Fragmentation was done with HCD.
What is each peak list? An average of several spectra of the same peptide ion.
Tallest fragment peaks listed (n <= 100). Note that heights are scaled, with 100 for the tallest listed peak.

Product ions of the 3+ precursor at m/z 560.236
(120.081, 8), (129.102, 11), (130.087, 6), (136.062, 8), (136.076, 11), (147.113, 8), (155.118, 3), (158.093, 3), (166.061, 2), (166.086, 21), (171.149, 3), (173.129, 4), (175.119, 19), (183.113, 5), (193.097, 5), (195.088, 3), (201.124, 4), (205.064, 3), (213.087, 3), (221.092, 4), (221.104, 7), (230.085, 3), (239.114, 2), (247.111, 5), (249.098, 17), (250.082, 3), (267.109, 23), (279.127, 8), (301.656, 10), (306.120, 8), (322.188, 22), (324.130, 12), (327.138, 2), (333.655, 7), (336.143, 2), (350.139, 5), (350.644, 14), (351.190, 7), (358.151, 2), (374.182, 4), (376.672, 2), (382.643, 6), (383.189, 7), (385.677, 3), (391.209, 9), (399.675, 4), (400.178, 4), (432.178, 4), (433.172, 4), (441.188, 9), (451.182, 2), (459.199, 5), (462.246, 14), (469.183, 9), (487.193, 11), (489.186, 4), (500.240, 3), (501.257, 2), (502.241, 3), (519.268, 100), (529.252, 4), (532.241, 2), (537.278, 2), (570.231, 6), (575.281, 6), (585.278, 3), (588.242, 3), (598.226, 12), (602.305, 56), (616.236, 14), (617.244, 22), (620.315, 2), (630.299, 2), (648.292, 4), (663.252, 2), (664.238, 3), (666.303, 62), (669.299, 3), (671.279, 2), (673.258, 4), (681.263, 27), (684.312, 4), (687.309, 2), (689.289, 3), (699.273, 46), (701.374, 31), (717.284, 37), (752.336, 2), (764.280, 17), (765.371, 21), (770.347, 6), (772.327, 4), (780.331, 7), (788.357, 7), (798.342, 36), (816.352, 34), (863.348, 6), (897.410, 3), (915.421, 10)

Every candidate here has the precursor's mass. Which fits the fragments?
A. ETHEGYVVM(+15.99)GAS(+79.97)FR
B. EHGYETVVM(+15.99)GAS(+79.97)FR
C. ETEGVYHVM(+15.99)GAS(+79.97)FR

B

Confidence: near certain, 99%
Ions assigned:
| m/z | ion |
|---|---|
| 175.119 | y1 +R |
| 322.188 | y2 +F |
| 489.186 | y3 +S(+79.97) |
| 617.244 | y5 +GA |
| 764.280 | y6 +M(+15.99) |
| 382.643 | y6²⁺ |
| 863.348 | y7 +V |
| 432.178 | y7²⁺ |
| 532.241 | y9²⁺ +TV |
| 267.109 | b2 +EH |
| 324.130 | b3 +G |
| 487.193 | b4 +Y |
| 616.236 | b5 +E |
| 717.284 | b6 +T |
| 816.352 | b7 +V |
| 915.421 | b8 +V |
| 158.093 | y1-NH3 |
| 391.209 | y3-H3PO4 |
| 462.246 | y4-H3PO4 |
| 519.268 | y5-H3PO4 |
| 666.303 | y6-H3PO4 |
| 333.655 | y6-H3PO4²⁺ |
| 350.644 | y6-CH4SO²⁺ |
| 765.371 | y7-H3PO4 |
| 383.189 | y7-H3PO4²⁺ |
| 400.178 | y7-CH4SO²⁺ |
| 500.240 | y9-CH4SO²⁺ |
| 588.242 | y10-NH3²⁺ |
| 249.098 | b2-H2O |
| 306.120 | b3-H2O |
| 469.183 | b4-H2O |
| 598.226 | b5-H2O |
| 699.273 | b6-H2O |
| 350.139 | b6-H2O²⁺ |
| 798.342 | b7-H2O |
| 399.675 | b7-H2O²⁺ |
| 897.410 | b8-H2O |
| 239.114 | a2 |
| 459.199 | a4 |
| 689.289 | a6 |
| 788.357 | a7 |
| 173.129 | internal-TV-CO |
| 183.113 | internal-TV-H2O |
| 193.097 | internal-GY-CO |
| 195.088 | internal-HG |
| 201.124 | internal-TV |
| 205.064 | internal-M(+15.99)G |
| 221.092 | internal-GY |
| 247.111 | internal-VM(+15.99) |
| 358.151 | internal-HGY |
| 451.182 | internal-GYET |
| 120.081 | F immonium |
| 136.076 | Y immonium |